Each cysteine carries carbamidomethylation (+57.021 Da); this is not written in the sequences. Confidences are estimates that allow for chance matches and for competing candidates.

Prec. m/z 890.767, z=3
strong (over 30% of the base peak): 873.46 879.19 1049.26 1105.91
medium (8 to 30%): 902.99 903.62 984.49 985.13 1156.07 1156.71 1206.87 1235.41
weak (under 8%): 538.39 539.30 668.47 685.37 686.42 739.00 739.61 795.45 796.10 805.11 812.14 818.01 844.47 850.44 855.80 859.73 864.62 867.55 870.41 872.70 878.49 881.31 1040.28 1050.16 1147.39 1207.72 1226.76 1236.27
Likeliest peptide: SNGTTLEYSQITDADNATKAVETLK, probability 0.90
Chemical formula: C112H184N30O45
Monoisotopic mass: 2669.3032 Da
Bonds covered: 9 of 24
From protein: Outer surface protein B (ospB, P17739)
Position in protein: 163-187
Species: Borreliella burgdorferi
Neutral mass: 2669.279 Da
Residues whose order the peaks leave open: S1-N2, T12-K25
Ion assignments:
  739.00 y14²⁺
  795.45 y15²⁺ +I
  859.73 y16²⁺ +Q
  902.99 y17²⁺ +S
  984.49 y18²⁺ +Y
  1049.26 y19²⁺ +E
  1105.91 y20²⁺ +L
  1206.87 y22²⁺ +TT
  1235.41 y23²⁺ +G
  685.37 b7-H2O

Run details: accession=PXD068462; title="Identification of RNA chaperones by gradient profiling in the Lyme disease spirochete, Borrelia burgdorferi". This one is from Borreliella burgdorferi. Gradient profiling of Borrelia burgdorferi lysate on a glycerol gradient to find RNA-binding proteins that co-sediment with small RNAs and nascent mRNAs. Proteins in each gradient fraction of one lysate were identified by label-free LC-MS/MS; candidate proteins were then tested for RNA chaperone activity in vitro. Sample details: run type: fraction series; strain: B31-5A4; material: cell lysate; medium: BSK-II medium; extract: glycerol gradient 10-40% fraction; fraction: fraction 1. For digestion, trypsin was used. MS instrument: LTQ Orbitrap Velos | fragmentation: CID. Fragments were measured at unit resolution, so match them within 0.5 m/z.